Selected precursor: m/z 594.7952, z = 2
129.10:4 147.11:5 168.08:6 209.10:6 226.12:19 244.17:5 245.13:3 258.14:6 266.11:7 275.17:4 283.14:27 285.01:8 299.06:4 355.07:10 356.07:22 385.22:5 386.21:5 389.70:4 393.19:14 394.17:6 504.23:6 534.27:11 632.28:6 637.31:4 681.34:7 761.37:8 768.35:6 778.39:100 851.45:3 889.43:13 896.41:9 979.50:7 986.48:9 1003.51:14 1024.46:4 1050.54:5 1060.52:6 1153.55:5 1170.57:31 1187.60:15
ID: QGPQPFMQQK [0.99]
Modifications: none
Elemental formula: C52H81N15O15S
Calculated monoisotopic mass: 1187.5757 Da
Precursor mass error: +0.1 ppm
Explained intensity: 72%
Bond coverage: 8 of 9
Source protein: BAG domain-containing protein Samui isoform X1 (LOC113494748, A0A7E5VL35)
Location: 288-297
Ion assignments:
129.10 4 y1-H2O
147.11 5 y1
168.08 6 b2-H2O
209.10 6 unassigned
226.12 19 internal PQ
244.17 5 unassigned
245.13 3 internal PF
258.14 6 y2-NH3
266.11 7 b3-NH3
275.17 4 y2
283.14 27 b3
285.01 8 unassigned
299.06 4 unassigned
355.07 10 unassigned
356.07 22 unassigned
385.22 5 y3-H2O
386.21 5 y3-NH3
389.70 4 y6++
393.19 14 b4-H2O
394.17 6 b4-NH3
504.23 6 internal QPFM
534.27 11 y4
632.28 6 internal PFMQQ
637.31 4 b6-H2O
681.34 7 y5
761.37 8 y6-NH3
768.35 6 b7-H2O
778.39 100 y6
851.45 3 unassigned
889.43 13 y7-NH3
896.41 9 b8-H2O
979.50 7 unassigned
986.48 9 y8-NH3
1003.51 14 y8
1024.46 4 b9-H2O
1050.54 5 unassigned
1060.52 6 y9
1153.55 5 unassigned
1170.57 31 unassigned
1187.60 15 unassigned

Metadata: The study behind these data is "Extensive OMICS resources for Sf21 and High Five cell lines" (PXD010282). Species in the dataset: Spodoptera frugiperda and Trichoplusia ni. Sample conditions: strain: High Five; material: cells; extract: tryptic peptides, high pH reversed-phase prefractionated; method: MaxQuant Andromeda peak list, HCD FTMS. Digestion enzyme: trypsin. Note that fragments of known charge are reported as if singly charged.